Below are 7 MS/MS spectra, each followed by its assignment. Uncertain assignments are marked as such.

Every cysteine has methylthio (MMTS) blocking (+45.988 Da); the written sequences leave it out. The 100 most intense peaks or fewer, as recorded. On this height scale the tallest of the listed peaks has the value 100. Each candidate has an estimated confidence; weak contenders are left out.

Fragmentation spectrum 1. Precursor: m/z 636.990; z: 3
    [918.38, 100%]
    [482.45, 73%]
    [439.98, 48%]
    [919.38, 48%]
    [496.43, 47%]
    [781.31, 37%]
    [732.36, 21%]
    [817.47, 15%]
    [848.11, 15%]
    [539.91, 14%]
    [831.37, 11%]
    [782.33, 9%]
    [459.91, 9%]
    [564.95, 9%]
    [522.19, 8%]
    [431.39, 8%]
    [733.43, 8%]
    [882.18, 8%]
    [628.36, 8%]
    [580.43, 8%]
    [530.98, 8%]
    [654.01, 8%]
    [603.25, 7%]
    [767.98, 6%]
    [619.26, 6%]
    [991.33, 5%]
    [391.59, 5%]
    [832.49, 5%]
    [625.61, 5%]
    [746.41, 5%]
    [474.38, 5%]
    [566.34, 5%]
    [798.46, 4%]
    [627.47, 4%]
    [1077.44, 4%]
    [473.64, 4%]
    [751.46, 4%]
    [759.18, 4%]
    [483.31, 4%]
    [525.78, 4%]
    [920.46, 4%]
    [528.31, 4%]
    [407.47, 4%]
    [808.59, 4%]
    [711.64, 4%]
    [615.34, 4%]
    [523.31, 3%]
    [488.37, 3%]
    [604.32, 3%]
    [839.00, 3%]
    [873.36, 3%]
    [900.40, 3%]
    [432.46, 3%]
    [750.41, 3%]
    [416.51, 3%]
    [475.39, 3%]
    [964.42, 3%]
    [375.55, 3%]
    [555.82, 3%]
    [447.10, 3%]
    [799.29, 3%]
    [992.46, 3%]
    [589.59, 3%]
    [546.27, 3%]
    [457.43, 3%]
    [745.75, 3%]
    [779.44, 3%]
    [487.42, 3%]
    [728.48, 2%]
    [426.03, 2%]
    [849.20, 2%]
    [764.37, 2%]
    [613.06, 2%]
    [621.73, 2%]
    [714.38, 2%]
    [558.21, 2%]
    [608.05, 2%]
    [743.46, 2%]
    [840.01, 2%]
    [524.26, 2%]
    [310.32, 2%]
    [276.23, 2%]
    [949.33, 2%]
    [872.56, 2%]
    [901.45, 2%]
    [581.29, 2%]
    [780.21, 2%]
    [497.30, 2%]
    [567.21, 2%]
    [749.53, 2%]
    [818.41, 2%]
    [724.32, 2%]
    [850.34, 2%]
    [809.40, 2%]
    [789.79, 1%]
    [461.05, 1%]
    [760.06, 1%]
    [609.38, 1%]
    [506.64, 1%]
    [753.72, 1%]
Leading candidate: DVVSHENPISVEDLVEK, 0.99
Backbone bonds with an ion: 9 of 16; Order not shown by the fragments: D1-V2, V3-E6, D13-V15, E16-K17
Fragment ions: b8²⁺ 439.98, y8²⁺ 459.91, b9²⁺ 496.43, b10²⁺ 539.91, y10²⁺ 564.95, y5 603.25, y5 iso1 604.32, y11²⁺ 621.73, y6 732.36, y6 iso1 733.43, b7 781.31, b7 iso1 782.33, b15²⁺ 817.47, y7 831.37, y7 iso1 832.49, y15²⁺ 848.11, y8 918.38, y8 iso1 919.38, b9 991.33, b9 iso1 992.46

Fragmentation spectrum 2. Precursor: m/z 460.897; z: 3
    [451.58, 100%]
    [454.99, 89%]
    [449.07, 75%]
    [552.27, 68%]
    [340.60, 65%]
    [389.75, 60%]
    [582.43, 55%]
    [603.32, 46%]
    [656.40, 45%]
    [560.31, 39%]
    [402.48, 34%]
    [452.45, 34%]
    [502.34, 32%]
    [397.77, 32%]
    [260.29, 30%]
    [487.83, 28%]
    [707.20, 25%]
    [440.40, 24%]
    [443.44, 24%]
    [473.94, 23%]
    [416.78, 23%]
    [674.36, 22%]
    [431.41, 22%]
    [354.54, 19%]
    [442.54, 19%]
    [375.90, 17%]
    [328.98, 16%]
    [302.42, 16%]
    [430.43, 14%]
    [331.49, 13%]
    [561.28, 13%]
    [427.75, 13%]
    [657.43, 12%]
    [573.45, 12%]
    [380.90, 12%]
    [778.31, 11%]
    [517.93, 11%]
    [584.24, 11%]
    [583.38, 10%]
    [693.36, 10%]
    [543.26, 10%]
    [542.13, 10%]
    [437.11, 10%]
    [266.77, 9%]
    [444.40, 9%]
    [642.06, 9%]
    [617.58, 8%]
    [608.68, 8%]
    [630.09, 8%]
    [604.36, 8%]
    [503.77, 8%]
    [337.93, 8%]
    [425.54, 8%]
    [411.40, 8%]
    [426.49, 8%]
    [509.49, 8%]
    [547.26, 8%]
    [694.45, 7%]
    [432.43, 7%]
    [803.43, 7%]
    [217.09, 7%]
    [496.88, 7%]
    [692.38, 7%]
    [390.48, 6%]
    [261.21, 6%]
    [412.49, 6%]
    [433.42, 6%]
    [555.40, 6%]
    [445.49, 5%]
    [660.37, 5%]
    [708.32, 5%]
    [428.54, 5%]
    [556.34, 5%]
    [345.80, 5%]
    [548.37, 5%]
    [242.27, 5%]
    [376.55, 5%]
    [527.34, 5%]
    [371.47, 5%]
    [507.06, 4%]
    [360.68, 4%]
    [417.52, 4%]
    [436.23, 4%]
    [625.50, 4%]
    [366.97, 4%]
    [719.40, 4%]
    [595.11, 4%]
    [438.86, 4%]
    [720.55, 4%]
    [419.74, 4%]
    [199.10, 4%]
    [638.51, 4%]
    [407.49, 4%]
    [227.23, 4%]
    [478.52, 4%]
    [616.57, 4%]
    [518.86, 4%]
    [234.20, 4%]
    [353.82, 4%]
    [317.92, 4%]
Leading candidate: DGHSYFATLEIK, 0.99
Backbone bonds with an ion: 5 of 11; Order not shown by the fragments: D1-Y5, L9-E10, I11-K12
Fragment ions: y2 260.29, y5²⁺ 302.42, b7²⁺ 389.75, b8²⁺ 440.40, p-H2O³⁺ 454.99, b9-H2O²⁺ 487.83, y4 502.34, b10-H2O²⁺ 552.27, b5 560.31, y5 603.32, y5 iso1 604.36, y6 674.36, b6 707.20, b6 iso1 708.32, b7 778.31

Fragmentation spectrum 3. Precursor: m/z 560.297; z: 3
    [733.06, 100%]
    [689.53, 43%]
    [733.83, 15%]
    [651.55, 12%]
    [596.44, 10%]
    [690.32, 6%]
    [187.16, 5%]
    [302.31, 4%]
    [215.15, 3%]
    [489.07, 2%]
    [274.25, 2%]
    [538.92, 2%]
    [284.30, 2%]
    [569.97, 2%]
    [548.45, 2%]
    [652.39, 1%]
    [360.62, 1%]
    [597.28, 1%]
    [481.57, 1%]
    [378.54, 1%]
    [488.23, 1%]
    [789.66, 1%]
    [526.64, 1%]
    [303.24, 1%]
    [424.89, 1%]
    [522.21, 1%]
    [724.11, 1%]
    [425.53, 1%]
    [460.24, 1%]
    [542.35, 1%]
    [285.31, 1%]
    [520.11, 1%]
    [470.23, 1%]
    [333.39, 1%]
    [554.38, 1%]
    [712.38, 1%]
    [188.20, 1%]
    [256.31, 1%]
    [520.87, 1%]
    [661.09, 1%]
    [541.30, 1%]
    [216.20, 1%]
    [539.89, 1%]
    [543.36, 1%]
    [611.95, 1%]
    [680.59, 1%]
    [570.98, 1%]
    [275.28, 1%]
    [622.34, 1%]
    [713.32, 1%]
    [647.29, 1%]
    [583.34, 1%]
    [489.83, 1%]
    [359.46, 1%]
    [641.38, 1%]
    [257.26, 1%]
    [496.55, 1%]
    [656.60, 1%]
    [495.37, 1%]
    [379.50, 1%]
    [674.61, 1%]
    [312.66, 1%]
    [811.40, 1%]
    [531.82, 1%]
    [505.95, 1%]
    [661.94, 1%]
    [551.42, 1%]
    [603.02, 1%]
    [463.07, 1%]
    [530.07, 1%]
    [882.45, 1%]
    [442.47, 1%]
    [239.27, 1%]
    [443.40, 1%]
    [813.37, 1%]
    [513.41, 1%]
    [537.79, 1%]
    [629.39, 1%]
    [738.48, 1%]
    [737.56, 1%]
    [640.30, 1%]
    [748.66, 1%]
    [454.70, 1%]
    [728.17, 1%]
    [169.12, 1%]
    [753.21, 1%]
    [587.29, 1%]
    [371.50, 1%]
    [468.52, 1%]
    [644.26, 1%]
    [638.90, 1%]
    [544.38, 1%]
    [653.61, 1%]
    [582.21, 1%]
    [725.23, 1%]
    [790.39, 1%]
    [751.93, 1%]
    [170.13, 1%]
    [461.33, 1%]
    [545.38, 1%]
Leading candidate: TLYYVDIVESAIHR, 0.60 or something else, 0.40
Fragment ions: a2 187.16, b2 215.15, y12³⁺ 489.07, y11²⁺ 651.55, y12²⁺ 733.06

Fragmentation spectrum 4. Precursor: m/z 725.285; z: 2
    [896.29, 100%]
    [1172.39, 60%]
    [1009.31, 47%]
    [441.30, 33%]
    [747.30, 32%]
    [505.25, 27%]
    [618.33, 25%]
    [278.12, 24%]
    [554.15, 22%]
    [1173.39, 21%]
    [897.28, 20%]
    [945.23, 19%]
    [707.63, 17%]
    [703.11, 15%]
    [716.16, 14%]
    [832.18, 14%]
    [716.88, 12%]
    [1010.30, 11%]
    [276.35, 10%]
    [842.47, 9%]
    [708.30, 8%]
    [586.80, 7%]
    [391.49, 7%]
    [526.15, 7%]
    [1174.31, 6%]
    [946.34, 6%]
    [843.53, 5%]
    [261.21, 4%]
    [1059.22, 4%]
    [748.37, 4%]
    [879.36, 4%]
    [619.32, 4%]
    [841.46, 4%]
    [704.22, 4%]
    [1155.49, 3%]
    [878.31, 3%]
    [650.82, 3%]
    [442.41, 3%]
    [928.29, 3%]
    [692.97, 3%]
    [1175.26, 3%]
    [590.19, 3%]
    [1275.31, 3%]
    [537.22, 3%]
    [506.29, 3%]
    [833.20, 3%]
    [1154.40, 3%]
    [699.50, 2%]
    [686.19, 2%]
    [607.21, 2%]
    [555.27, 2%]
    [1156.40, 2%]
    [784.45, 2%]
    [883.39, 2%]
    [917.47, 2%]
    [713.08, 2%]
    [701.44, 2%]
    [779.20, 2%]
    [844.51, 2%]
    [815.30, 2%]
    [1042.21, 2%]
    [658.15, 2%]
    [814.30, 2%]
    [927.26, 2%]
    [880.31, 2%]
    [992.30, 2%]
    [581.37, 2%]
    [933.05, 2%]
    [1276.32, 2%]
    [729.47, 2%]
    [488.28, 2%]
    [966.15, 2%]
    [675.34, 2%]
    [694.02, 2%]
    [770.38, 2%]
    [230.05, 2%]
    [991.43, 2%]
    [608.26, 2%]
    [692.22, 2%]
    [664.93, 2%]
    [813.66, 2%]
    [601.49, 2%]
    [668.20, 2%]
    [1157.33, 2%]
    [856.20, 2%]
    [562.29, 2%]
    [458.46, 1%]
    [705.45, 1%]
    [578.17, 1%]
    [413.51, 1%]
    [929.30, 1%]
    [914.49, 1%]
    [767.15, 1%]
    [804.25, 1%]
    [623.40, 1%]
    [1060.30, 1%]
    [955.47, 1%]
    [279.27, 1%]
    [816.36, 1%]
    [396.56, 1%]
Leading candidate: CQYLCELNDTR, 0.99
Backbone bonds with an ion: 10 of 10; Order not shown by the fragments: none
Fragment ions: y2 276.35, b2 278.12, b3 441.30, b3 iso1 442.41, y4 505.25, y4 iso1 506.29, a4 526.15, b4-NH3 537.22, b4 554.15, b4 iso1 555.27, y9²⁺ 586.80, y5 618.33, y5 iso1 619.32, y10²⁺ 650.82, b5-NH3 686.19, b5 703.11, b5 iso1 704.22, p-H2O²⁺ 716.16, y6 747.30, y6 iso1 748.37, b6-H2O 814.30, b6-NH3 815.30, b6-NH3 iso1 816.36, b6 832.18, b6 iso1 833.20, y7-H2O 878.31, y7-NH3 879.36, y7-NH3 iso1 880.31, y7 896.29, y7 iso1 897.28, b7-NH3 928.29, b7-NH3 iso1 929.30, b7 945.23, b7 iso1 946.34, y8 1009.31, y8 iso1 1010.30, b8-NH3 1042.21, b8 1059.22, b8 iso1 1060.30, y9-H2O 1154.40, y9-NH3 1155.49, y9 1172.39, y9 iso1 1173.39, b10 1275.31, b10 iso1 1276.32

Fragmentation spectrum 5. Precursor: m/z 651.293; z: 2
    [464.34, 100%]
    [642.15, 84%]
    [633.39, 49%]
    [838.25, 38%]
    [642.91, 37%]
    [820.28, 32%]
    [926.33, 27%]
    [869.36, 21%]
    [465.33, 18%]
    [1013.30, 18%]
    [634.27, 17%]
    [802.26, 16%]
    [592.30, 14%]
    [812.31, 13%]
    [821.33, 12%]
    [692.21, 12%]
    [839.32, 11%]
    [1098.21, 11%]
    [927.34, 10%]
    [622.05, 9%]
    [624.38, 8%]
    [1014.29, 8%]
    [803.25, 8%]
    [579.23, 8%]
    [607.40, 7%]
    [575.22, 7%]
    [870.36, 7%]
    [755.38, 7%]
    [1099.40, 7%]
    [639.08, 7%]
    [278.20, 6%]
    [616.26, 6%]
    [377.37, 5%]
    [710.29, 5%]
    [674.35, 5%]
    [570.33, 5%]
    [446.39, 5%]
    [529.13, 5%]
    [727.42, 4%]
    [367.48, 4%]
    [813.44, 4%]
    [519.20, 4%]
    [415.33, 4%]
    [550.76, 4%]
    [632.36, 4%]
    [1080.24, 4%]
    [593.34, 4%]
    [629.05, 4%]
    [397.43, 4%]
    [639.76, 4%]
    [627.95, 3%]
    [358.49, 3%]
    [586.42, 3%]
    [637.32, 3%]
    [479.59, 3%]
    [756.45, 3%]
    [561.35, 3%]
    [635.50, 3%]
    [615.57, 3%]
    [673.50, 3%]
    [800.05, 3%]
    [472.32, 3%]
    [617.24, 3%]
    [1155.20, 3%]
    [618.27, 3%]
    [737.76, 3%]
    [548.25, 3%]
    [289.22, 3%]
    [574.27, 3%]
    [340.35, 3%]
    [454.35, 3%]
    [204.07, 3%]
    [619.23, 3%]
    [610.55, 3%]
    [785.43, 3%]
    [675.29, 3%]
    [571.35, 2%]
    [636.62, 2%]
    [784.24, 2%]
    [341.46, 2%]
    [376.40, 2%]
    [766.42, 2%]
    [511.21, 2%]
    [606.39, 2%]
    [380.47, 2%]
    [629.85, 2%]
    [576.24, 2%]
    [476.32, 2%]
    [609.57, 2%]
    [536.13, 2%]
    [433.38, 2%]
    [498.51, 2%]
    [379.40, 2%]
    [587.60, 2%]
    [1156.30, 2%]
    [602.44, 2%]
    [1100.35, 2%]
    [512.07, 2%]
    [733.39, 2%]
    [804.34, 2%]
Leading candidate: SGGSSGGGYQPYGK, 0.99
Backbone bonds with an ion: 9 of 13; Order not shown by the fragments: S1-G2, G3-S4, P11-Y12, G13-K14
Fragment ions: y2 204.07, b8-H2O 529.13, y5-H2O 574.27, y5-NH3 575.22, y5-NH3 iso1 576.24, y12²⁺ 579.23, y5 592.30, y5 iso1 593.34, p-H2O²⁺ 642.15, b9-H2O 692.21, b9 710.29, y6 755.38, y6 iso1 756.45, y7 812.31, y7 iso1 813.44, b10-H2O 820.28, b10-H2O iso1 821.33, b10 838.25, b10 iso1 839.32, y8 869.36, y8 iso1 870.36, y9 926.33, y9 iso1 927.34, y10 1013.30, y10 iso1 1014.29

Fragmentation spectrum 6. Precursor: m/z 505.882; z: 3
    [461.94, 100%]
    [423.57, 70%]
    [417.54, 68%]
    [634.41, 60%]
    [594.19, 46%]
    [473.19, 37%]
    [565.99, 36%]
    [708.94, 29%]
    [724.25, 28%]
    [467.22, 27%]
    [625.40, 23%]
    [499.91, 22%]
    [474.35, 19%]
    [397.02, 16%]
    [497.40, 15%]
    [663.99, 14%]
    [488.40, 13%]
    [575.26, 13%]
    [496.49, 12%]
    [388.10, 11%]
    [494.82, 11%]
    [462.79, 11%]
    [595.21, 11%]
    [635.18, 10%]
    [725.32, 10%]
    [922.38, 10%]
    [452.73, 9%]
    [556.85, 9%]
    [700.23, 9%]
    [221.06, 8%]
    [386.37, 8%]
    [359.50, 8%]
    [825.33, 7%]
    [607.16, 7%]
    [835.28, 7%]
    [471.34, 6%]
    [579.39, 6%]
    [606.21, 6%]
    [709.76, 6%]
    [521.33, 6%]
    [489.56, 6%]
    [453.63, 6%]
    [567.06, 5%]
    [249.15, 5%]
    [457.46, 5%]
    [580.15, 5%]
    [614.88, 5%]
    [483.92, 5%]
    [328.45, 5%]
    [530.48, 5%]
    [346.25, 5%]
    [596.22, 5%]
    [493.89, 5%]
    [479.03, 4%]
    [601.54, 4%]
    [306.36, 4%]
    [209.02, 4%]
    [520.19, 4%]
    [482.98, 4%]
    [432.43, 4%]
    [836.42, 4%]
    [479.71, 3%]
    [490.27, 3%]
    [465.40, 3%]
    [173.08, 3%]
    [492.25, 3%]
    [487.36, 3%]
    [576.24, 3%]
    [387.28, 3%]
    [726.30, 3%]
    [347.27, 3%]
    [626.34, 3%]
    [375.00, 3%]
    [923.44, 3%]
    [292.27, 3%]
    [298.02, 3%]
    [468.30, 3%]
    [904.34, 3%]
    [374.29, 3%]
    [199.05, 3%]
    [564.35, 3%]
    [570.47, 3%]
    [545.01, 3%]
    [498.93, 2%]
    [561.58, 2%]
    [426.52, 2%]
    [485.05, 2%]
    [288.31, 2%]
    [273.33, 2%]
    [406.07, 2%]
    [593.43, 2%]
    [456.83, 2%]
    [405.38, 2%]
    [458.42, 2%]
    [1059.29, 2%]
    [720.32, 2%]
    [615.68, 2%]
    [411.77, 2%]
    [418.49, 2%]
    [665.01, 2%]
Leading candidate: VCHAHPTCSEALR, 0.99
Backbone bonds with an ion: 8 of 12; Order not shown by the fragments: A4-H5, E10-R13
Fragment ions: a2 221.06, b2 249.15, b7²⁺ 397.02, y11³⁺ 423.57, y8-H2O²⁺ 452.73, y8²⁺ 461.94, y12³⁺ 473.19, y4 488.40, p-H2O³⁺ 499.91, y10-H2O²⁺ 556.85, y10²⁺ 565.99, y5 575.26, b5 594.19, b5 iso1 595.21, y11-H2O²⁺ 625.40, y11²⁺ 634.41, y12²⁺ 708.94, y6 724.25, y6 iso1 725.32, y7 825.33, y8 922.38, y8 iso1 923.44

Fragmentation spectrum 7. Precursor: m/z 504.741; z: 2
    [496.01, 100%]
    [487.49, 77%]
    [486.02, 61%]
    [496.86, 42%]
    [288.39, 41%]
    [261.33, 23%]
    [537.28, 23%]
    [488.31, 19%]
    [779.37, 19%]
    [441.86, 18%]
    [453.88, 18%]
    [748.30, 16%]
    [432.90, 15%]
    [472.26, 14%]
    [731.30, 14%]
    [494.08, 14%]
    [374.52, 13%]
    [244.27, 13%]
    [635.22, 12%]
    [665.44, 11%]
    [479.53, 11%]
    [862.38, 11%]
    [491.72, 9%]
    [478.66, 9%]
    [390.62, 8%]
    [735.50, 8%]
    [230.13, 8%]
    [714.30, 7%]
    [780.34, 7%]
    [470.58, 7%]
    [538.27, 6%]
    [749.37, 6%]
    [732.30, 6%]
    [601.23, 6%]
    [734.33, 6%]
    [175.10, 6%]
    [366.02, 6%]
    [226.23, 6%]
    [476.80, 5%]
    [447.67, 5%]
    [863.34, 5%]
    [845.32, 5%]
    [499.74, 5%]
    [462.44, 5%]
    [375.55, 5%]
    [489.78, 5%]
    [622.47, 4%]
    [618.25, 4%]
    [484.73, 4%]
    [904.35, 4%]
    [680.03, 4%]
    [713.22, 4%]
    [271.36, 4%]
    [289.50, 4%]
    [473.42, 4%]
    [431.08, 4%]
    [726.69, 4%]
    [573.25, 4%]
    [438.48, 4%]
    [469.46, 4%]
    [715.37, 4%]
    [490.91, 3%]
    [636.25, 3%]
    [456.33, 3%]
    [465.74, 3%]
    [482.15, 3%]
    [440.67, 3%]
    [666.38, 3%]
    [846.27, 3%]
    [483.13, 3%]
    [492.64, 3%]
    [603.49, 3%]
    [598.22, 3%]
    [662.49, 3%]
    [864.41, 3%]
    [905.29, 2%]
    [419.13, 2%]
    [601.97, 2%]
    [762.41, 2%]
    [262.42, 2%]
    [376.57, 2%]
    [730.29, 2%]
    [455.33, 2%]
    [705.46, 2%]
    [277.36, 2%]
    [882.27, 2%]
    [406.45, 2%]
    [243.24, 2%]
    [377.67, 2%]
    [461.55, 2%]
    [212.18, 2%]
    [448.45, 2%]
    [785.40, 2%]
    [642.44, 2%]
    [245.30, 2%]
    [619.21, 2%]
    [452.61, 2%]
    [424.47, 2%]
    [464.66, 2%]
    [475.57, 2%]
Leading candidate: DNNQYINK, 0.99
Backbone bonds with an ion: 6 of 7; Order not shown by the fragments: D1-N2
Fragment ions: b2 230.13, b4 472.26, b4 iso1 473.42, p-H2O²⁺ 496.01, y4 537.28, y4 iso1 538.27, b5-NH3 618.25, b5-NH3 iso1 619.21, b5 635.22, b5 iso1 636.25, y5 665.44, y5 iso1 666.38, b6-H2O 730.29, b6-NH3 731.30, b6-NH3 iso1 732.30, b6 748.30, b6 iso1 749.37, y6-NH3 762.41, y6 779.37, y6 iso1 780.34, b7-NH3 845.32, b7-NH3 iso1 846.27, b7 862.38, b7 iso1 863.34

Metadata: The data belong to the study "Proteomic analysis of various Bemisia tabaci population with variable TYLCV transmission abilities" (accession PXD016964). The specimen is from Bemisia tabaci. Proteolytic enzyme: trypsin. These spectra were measured on LTQ Orbitrap Velos. Fragment m/z values are accurate only to about 0.5.